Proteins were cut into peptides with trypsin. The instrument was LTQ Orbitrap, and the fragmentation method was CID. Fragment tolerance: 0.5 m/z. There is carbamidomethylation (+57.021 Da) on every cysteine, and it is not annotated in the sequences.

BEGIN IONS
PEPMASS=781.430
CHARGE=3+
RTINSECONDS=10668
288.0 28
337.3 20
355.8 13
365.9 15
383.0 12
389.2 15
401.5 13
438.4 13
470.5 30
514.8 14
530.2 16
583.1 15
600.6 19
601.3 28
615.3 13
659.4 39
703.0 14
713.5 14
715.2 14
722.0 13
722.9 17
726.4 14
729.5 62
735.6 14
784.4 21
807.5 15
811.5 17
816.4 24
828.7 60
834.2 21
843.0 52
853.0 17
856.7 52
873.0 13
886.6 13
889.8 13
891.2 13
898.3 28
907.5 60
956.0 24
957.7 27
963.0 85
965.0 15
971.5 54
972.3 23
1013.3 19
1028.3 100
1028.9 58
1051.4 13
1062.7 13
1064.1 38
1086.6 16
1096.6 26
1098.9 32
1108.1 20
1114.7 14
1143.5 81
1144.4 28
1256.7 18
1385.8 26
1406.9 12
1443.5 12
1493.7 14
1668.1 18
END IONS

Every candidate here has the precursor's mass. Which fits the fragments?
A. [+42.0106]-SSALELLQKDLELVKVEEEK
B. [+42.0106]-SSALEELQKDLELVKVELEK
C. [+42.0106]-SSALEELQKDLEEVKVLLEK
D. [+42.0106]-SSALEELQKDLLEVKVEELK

It is C, [+42.0106]-SSALEELQKDLEEVKVLLEK. Looking at matched b and y ions, we get 8 for A, 17 for B, 21 for C and 15 for D.

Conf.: 99%
Ions assigned: y17++ at 1028.3, b10+ at 1143.5, y6+ at 729.5, y7+ at 828.7, y15++ at 907.5, y16++ at 971.5, b6+ at 659.4, b19++ at 1098.9, y15-H2O++ at 898.3, y5+ at 601.3, b3+ at 288.0, b10+ isotope at 1144.4, y8+ at 957.7, b12+ at 1385.8, y10++ at 600.6, b11+ at 1256.7, y9+ at 1086.6, b5+ at 530.2, b14++ at 807.5, y3+ at 389.2, b9++ at 514.8, y12++ at 722.0